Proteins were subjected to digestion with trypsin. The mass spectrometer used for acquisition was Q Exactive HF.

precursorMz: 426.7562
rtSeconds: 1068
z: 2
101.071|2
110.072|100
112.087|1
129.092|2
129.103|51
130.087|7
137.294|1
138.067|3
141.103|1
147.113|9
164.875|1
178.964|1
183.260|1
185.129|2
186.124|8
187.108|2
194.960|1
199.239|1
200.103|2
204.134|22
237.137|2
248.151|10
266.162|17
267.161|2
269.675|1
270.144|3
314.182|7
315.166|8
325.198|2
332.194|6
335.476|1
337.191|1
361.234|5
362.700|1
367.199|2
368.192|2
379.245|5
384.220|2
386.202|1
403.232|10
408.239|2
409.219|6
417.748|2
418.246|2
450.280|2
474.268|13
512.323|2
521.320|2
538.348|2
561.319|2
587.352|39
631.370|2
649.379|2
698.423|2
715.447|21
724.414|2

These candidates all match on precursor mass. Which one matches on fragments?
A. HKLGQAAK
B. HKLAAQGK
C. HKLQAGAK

Answer: B

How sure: 0.99
Identified fragments:
mz,ion
101.071,Q immonium
110.072,H immonium
129.103,y1-H2O
130.087,y1-NH3
147.113,y1
185.129,int. LA
186.124,y2-H2O
187.108,y2-NH3
200.103,int. AQ
204.134,y2
248.151,b2-H2O
266.162,b2
314.182,y3-H2O
315.166,y3-NH3
332.194,y3
361.234,b3-H2O
379.245,b3
386.202,y4-NH3
403.232,y4
417.748,parent-H2O 2+
418.246,parent-NH3 2+
450.280,b4
474.268,y5
521.320,b5
587.352,y6
631.370,b6-H2O
649.379,b6
698.423,y7-NH3
715.447,y7